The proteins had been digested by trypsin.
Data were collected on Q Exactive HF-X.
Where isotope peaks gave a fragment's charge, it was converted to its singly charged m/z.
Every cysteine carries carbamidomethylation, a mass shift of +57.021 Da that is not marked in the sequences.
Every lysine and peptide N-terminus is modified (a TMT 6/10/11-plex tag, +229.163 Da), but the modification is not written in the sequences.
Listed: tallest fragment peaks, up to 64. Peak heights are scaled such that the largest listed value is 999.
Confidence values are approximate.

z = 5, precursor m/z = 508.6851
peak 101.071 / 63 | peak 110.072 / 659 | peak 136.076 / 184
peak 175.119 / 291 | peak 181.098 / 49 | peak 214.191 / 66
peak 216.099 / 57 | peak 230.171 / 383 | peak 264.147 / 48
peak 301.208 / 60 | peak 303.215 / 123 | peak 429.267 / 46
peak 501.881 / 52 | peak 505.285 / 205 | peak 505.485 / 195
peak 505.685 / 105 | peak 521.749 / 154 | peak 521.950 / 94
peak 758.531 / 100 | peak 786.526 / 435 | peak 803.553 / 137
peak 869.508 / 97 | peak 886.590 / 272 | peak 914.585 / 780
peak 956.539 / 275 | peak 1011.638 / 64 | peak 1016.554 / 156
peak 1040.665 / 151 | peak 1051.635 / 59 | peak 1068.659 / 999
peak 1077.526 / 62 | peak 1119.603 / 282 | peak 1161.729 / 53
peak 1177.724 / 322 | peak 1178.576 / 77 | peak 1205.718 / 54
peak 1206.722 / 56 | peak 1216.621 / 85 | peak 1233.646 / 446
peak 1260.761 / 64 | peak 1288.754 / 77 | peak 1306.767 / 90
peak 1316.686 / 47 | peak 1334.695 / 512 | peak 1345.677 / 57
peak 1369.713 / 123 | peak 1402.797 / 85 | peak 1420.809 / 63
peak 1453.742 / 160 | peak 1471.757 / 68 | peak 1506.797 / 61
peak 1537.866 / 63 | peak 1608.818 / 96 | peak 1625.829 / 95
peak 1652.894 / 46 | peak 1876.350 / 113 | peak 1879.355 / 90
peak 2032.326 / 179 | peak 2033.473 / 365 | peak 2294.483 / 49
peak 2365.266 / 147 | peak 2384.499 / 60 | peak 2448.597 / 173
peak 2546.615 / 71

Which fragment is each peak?
* 175.119 = y1+
* 869.508 = y5+
* 956.539 = y6+
* 1119.603 = y7+
* 1233.646 = y8+
* 1334.695 = y9+
* 1471.757 = y10+
* 1625.829 = y12+
* 301.208 = b1+
* 429.267 = b2+
* 786.526 = b3+
* 914.585 = b4+
* 1011.638 = b5+
* 1068.659 = b6+
* 1205.718 = b7+
* 1306.767 = b8+
* 1420.809 = b9+
* 1216.621 = y8-NH3+
* 1316.686 = y9-H2O+
* 1453.742 = y10-H2O+
* 1051.635 = b6-NH3+
* 1288.754 = b8-H2O+
* 1402.797 = b9-H2O+
* 1652.894 = b11-H2O+
* 758.531 = a3+
* 886.590 = a4+
* 1040.665 = a6+
* 1177.724 = a7+
* 505.285 = parent-NH3^5
* 216.099 = TN internal
* 101.071 = imm(Q)
* 110.072 = imm(H)
* 136.076 = imm(Y)
* 230.171 = intact tag
* 505.485 = parent-NH3^5 13C
* 505.685 = parent-NH3^5 13C2
* 1206.722 = b7+ 13C

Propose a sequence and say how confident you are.
1) AQKQPGHTNYSSYSKR, probability 0.99

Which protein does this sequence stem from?
Retinoic acid-induced protein 1 (RAI1, Q7Z5J4), residues 1522 to 1537.

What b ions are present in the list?
b1, b2, b3, b4, b5, b6, b7, b8 and b9.